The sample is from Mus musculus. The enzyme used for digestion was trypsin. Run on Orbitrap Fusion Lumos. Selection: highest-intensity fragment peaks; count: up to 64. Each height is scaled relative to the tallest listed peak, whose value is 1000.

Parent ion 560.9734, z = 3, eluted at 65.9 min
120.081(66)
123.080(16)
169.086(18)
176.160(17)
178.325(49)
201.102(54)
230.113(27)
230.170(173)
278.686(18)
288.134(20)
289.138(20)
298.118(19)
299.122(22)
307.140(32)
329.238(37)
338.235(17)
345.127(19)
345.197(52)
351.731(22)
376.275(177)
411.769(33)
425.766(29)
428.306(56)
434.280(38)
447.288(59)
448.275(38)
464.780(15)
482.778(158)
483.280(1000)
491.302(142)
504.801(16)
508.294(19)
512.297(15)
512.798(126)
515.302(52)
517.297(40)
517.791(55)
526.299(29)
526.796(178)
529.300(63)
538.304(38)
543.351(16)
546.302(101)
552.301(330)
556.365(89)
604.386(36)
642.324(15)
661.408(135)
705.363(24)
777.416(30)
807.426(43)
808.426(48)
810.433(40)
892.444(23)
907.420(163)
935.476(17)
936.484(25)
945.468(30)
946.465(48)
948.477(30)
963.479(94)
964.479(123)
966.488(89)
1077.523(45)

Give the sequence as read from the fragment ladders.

Precursor m/z = 560.9734, charge = 3+, neutral mass = 1679.898 Da.

The y ions, taken from the C-terminus, build up from water plus a proton (19.018):
y1 376.275: +357.257 = K(+229.16)
y2 491.302: +115.027 = D
y3 604.386: +113.084 = L/I
y4 661.408: +57.022 = G
Delta mass, final y ion to intact peptide (MH+): 1019.50 = unidentified residues

Reading from the N-terminal end, the b series starts at a proton (1.007):
b1 329.238: +328.231 = V with the terminal +229.16
b2 428.306: +99.068 = V
b3 556.365: +128.059 = Q
b4 705.363: +148.998 = C(+45.99)
b6 907.420: +202.057 = possibly D + S
b8 1077.523: +170.103 = possibly A + V, or G + L/I
The gap from the last b ion to the whole peptide (MH+, less water) is 585.37, which corresponds to unidentified residues

Between the cleavages of b 907.420 and y 661.408, by the precursor mass: 113.08 = L/I

Partial sequence: [TMT6plex]-VVQC[Methylthio]<gap 202.057>LGLDK[TMT6plex]. Leu and Ile weigh the same, so both are written L.

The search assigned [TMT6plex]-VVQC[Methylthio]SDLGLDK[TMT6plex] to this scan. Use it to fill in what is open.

SD weighs 202.059, for the gap of 202.057.
The peptide's calculated mass is 1679.899 Da.

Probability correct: 99%
Fragment annotation: 376.275 is y1, 230.170 is intact tag, 907.420 is b6, 491.302 is y2, 661.408 is y4, 556.365 is b3, 428.306 is b2, 1077.523 is b8, 329.238 is b1, 604.386 is y3, 705.363 is b4